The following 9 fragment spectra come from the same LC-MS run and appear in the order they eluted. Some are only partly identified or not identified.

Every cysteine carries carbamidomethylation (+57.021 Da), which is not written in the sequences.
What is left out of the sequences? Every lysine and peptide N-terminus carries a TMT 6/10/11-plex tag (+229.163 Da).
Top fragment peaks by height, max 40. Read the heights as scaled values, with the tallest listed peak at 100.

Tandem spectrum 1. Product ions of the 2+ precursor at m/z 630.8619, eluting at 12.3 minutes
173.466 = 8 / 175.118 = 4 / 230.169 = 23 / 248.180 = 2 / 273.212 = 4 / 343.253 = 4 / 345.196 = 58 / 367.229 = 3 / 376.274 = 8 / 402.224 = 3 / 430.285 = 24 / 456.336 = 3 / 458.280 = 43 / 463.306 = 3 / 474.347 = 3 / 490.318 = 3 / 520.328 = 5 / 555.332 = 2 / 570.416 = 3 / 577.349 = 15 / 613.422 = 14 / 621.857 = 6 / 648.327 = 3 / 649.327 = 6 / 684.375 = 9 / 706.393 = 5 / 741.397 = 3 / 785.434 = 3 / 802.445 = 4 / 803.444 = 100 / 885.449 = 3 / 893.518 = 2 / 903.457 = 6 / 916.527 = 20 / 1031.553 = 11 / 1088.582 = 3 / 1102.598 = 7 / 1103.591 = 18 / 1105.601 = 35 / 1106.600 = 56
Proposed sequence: DIPEGGSK (confidence 0.99)
PTMs: only the fixed ones | Precursor error: -2.7 ppm | Order not shown by the fragments: none
Annotation: 376.274 (y1), 463.306 (y2), 520.328 (y3), 577.349 (y4), 706.393 (y5), 803.444 (y6), 402.224 (y6^2), 916.527 (y7), 345.196 (b1), 458.280 (b2), 555.332 (b3), 684.375 (b4), 741.397 (b5), 885.449 (b7), 785.434 (y6-18), 430.285 (a2), 621.857 (p-18^2), 230.169 (whole tag)

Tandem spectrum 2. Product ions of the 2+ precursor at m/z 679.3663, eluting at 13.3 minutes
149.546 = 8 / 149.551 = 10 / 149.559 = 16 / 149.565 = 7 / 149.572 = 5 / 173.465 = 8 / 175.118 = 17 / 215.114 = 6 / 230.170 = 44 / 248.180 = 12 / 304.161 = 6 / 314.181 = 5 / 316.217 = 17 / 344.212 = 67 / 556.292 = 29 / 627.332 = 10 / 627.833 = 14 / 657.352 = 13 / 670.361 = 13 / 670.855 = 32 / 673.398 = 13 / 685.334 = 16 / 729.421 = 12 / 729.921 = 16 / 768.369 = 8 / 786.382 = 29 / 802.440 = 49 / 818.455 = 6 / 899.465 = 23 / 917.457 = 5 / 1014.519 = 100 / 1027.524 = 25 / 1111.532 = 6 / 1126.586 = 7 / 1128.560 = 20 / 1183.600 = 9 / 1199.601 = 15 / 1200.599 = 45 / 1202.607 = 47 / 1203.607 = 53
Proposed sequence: NPDETIQVGR (confidence 0.99)
PTMs: only the fixed ones | Precursor error: -1.5 ppm | Order not shown by the fragments: P2-D3
Annotation: 175.118 (y1), 673.398 (y6), 802.440 (y7), 1014.519 (y9), 344.212 (b1), 556.292 (b3), 685.334 (b4), 786.382 (b5), 899.465 (b6), 1027.524 (b7), 1126.586 (b8), 215.114 (y2-17), 314.181 (y3-17), 768.369 (b5-18), 316.217 (a1), 670.361 (p-18^2), 670.855 (p-17^2), 230.170 (whole tag)

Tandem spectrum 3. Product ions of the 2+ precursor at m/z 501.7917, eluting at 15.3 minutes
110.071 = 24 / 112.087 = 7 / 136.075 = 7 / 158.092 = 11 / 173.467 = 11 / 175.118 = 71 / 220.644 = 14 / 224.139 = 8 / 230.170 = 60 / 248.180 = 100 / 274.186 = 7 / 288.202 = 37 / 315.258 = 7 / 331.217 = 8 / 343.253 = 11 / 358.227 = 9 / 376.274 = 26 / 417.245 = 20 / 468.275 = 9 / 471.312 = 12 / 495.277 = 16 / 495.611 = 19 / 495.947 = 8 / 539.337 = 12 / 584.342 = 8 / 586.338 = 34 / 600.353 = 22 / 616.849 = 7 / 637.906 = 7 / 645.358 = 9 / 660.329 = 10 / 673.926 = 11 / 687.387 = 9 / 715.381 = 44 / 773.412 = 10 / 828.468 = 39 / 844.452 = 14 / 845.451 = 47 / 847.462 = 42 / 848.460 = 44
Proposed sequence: AGLDELR (confidence 0.95)
PTMs: only the fixed ones | Precursor error: -2.0 ppm | Order not shown by the fragments: A1-G2
Annotation: 175.118 (y1), 288.202 (y2), 417.245 (y3), 645.358 (y5), 358.227 (b2), 471.312 (b3), 586.338 (b4), 715.381 (b5), 828.468 (b6), 158.092 (y1-17), 687.387 (a5), 112.087 (R-17 immonium), 230.170 (whole tag)

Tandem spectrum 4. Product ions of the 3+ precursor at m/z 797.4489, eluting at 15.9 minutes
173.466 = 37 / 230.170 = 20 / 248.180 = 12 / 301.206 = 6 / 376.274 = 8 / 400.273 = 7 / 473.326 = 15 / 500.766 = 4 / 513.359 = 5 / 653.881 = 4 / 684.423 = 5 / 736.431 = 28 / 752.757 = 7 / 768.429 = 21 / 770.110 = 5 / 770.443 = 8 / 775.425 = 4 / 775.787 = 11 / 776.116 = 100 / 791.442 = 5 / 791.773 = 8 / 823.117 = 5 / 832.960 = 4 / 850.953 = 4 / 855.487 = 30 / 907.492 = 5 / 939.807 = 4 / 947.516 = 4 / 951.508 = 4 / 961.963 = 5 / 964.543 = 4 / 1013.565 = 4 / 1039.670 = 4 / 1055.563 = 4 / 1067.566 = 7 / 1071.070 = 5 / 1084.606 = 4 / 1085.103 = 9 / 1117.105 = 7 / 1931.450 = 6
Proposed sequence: no confident match

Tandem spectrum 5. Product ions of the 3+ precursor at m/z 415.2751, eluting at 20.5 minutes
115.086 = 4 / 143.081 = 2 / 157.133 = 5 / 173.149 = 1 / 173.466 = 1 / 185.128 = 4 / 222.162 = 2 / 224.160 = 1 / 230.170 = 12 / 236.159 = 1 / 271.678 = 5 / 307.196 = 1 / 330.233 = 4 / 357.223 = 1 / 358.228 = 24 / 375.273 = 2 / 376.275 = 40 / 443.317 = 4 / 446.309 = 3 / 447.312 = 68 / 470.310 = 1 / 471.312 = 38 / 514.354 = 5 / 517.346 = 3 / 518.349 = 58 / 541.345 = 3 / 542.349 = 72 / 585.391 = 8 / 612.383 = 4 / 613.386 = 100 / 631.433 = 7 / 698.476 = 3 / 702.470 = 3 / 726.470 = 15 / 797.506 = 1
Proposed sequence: QLAALAAK (confidence 0.99)
PTMs: only the fixed ones | Precursor error: -2.5 ppm | Order not shown by the fragments: none
Annotation: 376.275 (y1), 447.312 (y2), 224.160 (y2^2), 518.349 (y3), 631.433 (y4), 702.470 (y5), 358.228 (b1), 471.312 (b2), 542.349 (b3), 613.386 (b4), 726.470 (b5), 797.506 (b6), 330.233 (a1), 443.317 (a2), 514.354 (a3), 585.391 (a4), 698.476 (a5), 115.086 (internal AA-28), 143.081 (internal AA), 157.133 (internal LA-28), 185.128 (internal LA), 230.170 (whole tag)

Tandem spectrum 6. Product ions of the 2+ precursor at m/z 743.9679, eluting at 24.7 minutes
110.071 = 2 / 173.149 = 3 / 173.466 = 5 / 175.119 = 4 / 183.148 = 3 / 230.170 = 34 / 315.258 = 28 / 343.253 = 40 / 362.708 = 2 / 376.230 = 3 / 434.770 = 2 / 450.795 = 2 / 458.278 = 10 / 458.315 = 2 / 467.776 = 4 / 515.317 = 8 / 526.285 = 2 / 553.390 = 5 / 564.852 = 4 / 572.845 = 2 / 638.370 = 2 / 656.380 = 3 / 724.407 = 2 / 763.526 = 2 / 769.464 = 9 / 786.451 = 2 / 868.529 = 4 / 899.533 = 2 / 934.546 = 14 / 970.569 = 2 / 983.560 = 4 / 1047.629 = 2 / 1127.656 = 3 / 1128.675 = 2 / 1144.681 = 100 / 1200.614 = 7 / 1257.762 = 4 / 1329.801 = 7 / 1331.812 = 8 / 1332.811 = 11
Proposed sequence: IPLPIHEVIAR (confidence 0.99)
PTMs: only the fixed ones | Precursor error: -1.5 ppm | Order not shown by the fragments: P4-I5, I9-A10
Annotation: 175.119 (y1), 724.407 (y6), 362.708 (y6^2), 934.546 (y8), 467.776 (y8^2), 1047.629 (y9), 1144.681 (y10), 572.845 (y10^2), 343.253 (b1), 553.390 (b3), 763.526 (b5), 450.795 (b6^2), 515.317 (b7^2), 564.852 (b8^2), 1127.656 (y10-17), 315.258 (a1), 110.071 (H immonium), 230.170 (whole tag)

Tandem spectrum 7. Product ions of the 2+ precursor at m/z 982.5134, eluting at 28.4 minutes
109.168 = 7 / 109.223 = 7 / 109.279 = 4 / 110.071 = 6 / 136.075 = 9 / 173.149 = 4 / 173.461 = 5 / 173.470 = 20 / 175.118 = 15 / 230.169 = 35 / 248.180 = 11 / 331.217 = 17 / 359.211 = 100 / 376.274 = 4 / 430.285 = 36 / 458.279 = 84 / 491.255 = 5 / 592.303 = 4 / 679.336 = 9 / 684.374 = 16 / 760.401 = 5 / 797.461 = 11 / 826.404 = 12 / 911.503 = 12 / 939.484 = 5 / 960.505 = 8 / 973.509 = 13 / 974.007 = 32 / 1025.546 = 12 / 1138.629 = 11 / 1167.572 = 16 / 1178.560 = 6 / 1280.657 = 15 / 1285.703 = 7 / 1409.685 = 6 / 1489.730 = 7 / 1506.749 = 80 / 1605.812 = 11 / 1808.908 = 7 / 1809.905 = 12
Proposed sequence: EVPELNNIFSTTSQR (confidence 0.99)
PTMs: only the fixed ones | Precursor error: -4.6 ppm | Order not shown by the fragments: T12-Q14
Annotation: 175.118 (y1), 491.255 (y4), 592.303 (y5), 679.336 (y6), 826.404 (y7), 939.484 (y8), 1167.572 (y10), 1280.657 (y11), 1409.685 (y12), 1506.749 (y13), 1605.812 (y14), 359.211 (b1), 458.279 (b2), 684.374 (b4), 797.461 (b5), 911.503 (b6), 1025.546 (b7), 1138.629 (b8), 1285.703 (b9), 1489.730 (y13-17), 331.217 (a1), 430.285 (a2), 973.509 (p-18^2), 974.007 (p-17^2), 230.169 (whole tag)

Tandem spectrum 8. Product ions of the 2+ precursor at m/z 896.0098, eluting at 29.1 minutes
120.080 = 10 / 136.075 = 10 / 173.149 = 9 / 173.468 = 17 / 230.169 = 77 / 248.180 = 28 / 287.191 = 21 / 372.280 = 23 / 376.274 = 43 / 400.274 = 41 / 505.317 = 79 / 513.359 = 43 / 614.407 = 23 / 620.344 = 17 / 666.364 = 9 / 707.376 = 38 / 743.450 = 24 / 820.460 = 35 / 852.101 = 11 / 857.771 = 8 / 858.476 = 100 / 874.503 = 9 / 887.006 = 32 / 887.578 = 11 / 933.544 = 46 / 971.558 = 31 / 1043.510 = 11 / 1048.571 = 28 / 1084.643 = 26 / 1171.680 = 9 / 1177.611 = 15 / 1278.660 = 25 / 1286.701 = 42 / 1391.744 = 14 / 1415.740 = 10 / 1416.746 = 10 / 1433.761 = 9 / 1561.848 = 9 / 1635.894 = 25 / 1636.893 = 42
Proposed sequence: GLLTEDILSDEK (confidence 0.99)
PTMs: only the fixed ones | Precursor error: -1.6 ppm | Order not shown by the fragments: none
Annotation: 376.274 (y1), 505.317 (y2), 620.344 (y3), 707.376 (y4), 820.460 (y5), 933.544 (y6), 1048.571 (y7), 1177.611 (y8), 1278.660 (y9), 1391.744 (y10), 287.191 (b1), 400.274 (b2), 513.359 (b3), 614.407 (b4), 743.450 (b5), 858.476 (b6), 971.558 (b7), 1084.643 (b8), 1171.680 (b9), 1286.701 (b10), 1415.740 (b11), 372.280 (a2), 887.006 (p-18^2), 230.169 (whole tag), 1416.746 (b11 13C)

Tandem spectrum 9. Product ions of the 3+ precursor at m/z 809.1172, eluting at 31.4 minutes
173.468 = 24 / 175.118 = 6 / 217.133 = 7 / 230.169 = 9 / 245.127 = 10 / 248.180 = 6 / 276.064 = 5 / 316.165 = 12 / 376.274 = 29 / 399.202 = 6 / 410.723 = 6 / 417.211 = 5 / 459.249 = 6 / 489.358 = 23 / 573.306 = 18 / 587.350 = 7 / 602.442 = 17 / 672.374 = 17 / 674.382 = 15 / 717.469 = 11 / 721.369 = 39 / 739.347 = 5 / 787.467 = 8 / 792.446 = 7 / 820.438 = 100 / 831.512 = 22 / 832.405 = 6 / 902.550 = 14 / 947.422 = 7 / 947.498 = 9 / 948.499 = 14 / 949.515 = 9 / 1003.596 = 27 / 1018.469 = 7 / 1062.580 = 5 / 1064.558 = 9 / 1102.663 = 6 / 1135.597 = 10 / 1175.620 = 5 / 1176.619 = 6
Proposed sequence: YAQEVPFATSVTANDLLK (confidence 0.99)
PTMs: only the fixed ones | Precursor error: -0.4 ppm | Order not shown by the fragments: Y1-E4, P6-F7, T9-S10
Annotation: 376.274 (y1), 489.358 (y2), 602.442 (y3), 717.469 (y4), 831.512 (y5), 902.550 (y6), 1003.596 (y7), 1102.663 (y8), 721.369 (b4), 820.438 (b5), 1064.558 (b7), 1135.597 (b8), 792.446 (a5), 217.133 (internal PF-28), 245.127 (internal PF), 316.165 (internal PFA), 417.211 (internal PFAT), 230.169 (whole tag)

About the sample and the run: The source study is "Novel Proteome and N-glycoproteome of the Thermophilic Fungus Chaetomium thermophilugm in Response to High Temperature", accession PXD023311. Source species: Thermochaetoides thermophila. The sample: strain: CGMCC 3.17990; material: mycelium; medium: CCM medium; time: 3 days growth; temperature: 30, 50 and 55 °C mixed in one TMT set; fraction: 7. Digestion: trypsin. Measured on Q Exactive Plus (HCD).